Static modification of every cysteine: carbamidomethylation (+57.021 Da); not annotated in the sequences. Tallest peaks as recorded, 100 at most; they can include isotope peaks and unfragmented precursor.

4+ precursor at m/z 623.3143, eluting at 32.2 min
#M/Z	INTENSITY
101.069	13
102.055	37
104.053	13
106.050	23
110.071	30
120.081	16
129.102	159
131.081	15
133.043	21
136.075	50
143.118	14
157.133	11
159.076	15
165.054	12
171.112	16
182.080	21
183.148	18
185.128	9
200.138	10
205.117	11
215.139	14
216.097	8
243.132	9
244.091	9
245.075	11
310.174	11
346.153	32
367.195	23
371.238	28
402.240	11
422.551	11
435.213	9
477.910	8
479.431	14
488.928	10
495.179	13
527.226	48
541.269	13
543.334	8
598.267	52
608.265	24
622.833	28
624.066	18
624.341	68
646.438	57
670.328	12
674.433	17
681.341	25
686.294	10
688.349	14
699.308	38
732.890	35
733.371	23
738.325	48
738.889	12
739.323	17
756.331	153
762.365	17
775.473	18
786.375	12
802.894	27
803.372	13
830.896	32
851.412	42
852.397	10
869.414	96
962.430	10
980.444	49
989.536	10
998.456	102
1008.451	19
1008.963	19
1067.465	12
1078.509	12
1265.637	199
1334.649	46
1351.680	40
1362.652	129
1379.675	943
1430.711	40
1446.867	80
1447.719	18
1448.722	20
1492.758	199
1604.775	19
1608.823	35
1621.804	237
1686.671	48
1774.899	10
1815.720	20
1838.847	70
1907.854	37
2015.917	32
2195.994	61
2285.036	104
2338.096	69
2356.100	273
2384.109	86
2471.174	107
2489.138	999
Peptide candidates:
  LAKTGVHHYSGNNIELGTACGKY, 90%
PTMs: only the fixed ones
Formula: C108H168N32O34S
Calculated mass: 2489.2121 Da
Precursor mass error: +6.4 ppm
Intensity explained: 49%
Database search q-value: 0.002
Protein: Large ribosomal subunit protein eL30 (Rpl30, P62889)
Protein's organism: Mus musculus
Order taken from the database: L1-A2, K3-N12
Peaks accounted for: 182.080: y1, 310.174: y2, 367.195: y3, 527.226: y4, 598.267: y5, 699.308: y6, 756.331: y7, 869.414: y8, 435.213: y8^2, 998.456: y9, 185.128: b2, 1265.637: b12, 422.551: b12^3, 1379.675: b13, 1492.758: b14, 1621.804: b15, 541.269: b15^3, 738.325: y7-H2O, 851.412: y8-H2O, 852.397: y8-NH3, 980.444: y9-H2O, 989.536: b9-H2O, 1362.652: b13-NH3, 681.341: b13-H2O^2, 1604.775: b15-NH3, 802.894: b15-NH3^2, 1774.899: b17-NH3, 157.133: a2, 1351.680: a13, 131.081: internal-TG-CO, 143.118: internal-LG-CO, 159.076: internal-TG, 171.112: internal-LG, 200.138: internal-AK, 215.139: internal-IE-CO, 243.132: internal-IE, 346.153: internal-CGK, 102.055: immonium E, 110.071: immonium H, 133.043: immonium C(cam), 136.075: immonium Y, 739.323: y7-H2O 13C

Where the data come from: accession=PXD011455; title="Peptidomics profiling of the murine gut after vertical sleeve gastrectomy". The sample under study is from Mus musculus. Conditions of this sample: extract: 80% acetonitrile supernatant, HLB solid phase extraction, reduced and alkylated peptides. Enzyme field: none; sample not digested. Instrument = Q Exactive.